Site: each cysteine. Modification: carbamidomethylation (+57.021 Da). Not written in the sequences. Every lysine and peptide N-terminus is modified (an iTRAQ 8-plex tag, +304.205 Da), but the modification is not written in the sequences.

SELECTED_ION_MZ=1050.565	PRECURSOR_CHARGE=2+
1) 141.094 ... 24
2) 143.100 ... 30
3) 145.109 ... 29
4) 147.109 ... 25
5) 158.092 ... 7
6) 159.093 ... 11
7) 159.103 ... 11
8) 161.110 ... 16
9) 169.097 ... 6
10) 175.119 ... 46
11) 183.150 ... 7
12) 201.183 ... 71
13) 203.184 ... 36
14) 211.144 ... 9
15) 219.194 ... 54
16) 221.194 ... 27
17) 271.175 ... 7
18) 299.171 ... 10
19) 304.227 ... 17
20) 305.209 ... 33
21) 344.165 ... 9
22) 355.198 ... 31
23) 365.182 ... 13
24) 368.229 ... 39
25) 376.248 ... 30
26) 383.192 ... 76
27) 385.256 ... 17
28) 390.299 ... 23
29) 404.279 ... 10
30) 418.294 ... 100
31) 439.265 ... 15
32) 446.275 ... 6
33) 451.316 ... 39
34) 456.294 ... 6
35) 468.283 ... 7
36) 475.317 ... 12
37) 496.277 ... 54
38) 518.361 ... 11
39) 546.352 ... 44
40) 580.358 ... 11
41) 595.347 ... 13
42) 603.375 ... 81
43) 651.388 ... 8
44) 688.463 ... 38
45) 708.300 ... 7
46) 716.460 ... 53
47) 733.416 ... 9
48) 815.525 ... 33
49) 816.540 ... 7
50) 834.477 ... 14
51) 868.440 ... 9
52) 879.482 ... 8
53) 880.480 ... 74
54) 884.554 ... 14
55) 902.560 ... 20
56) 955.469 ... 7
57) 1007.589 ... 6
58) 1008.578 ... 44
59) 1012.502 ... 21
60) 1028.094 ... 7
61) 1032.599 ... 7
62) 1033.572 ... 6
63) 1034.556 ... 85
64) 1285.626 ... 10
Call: LQGIVSWGSGCAQ[Deamidated]K
Chance of being right: 0.99
Calculated monoisotopic mass: 2099.1295 Da; Taxon: Bos taurus; Neutral mass: 2099.115 Da
Fragment assignments:
451.316 y1
580.358 y2
651.388 y3
868.440 y5
955.469 y6
1012.502 y7
1285.626 y9
418.294 b1
546.352 b2
603.375 b3
716.460 b4
815.525 b5
902.560 b6
884.554 b6-H2O
390.299 a1
518.361 a2
688.463 a4
299.171 internal-QGI
159.093 immonium W
305.209 cleaved tag

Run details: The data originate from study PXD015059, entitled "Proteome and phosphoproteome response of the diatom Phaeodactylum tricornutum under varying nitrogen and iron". The sample is from Phaeodactylum tricornutum. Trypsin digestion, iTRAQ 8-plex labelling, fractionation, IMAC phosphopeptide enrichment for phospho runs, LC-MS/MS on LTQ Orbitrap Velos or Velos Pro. Recorded for this sample: material: cells. Proteolysis: trypsin. The instrument used was LTQ Orbitrap Velos.